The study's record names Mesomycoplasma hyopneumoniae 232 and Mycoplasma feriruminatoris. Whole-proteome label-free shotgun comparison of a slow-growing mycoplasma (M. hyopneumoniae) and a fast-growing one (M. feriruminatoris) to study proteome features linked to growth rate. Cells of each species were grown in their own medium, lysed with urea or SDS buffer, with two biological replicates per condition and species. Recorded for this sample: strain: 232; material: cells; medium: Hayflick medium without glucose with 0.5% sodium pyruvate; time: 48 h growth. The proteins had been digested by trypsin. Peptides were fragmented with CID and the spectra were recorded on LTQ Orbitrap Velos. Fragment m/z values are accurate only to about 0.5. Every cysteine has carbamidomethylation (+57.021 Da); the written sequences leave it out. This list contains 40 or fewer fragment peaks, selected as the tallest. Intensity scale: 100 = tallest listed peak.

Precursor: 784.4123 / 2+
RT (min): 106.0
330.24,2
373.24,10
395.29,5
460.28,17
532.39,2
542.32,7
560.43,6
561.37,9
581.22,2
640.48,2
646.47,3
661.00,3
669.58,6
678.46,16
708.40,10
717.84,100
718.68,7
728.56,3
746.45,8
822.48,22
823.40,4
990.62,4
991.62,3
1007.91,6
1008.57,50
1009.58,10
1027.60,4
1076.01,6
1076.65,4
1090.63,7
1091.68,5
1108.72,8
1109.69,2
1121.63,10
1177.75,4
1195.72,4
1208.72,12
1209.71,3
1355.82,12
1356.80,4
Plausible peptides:
- VLFSLWNFTSPEK, probability 0.99
Modifications: none
Monoisotopic mass: 1566.8082 Da
Explained intensity: 60%
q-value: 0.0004
Protein: ATPase dynein-related AAA domain-containing protein (mhp696, Q5ZZL2)
Position in protein: 816-828
Precursor neutral mass: 1566.810 Da
Peak assignments:
330.24,2 ?
373.24,10 y(3)
395.29,5 ?
460.28,17 y(4)
532.39,2 a(5)
542.32,7 b(5)-H2O
560.43,6 b(5)
561.37,9 y(5)
581.22,2 ?
640.48,2 ?
646.47,3 ?
661.00,3 ?
669.58,6 ?
678.46,16 y(11) 2+
708.40,10 y(6)
717.84,100 ?
718.68,7 ?
728.56,3 b(6)-H2O
746.45,8 b(6)
822.48,22 y(7)
823.40,4 y(7) isotope
990.62,4 ?
991.62,3 ?
1007.91,6 ?
1008.57,50 y(8)
1009.58,10 y(8) isotope
1027.60,4 ?
1076.01,6 ?
1076.65,4 ?
1090.63,7 b(9)-H2O
1091.68,5 ?
1108.72,8 b(9)
1109.69,2 b(9) isotope
1121.63,10 y(9)
1177.75,4 b(10)-H2O
1195.72,4 b(10)
1208.72,12 y(10)
1209.71,3 y(10) isotope
1355.82,12 y(11)
1356.80,4 y(11) isotope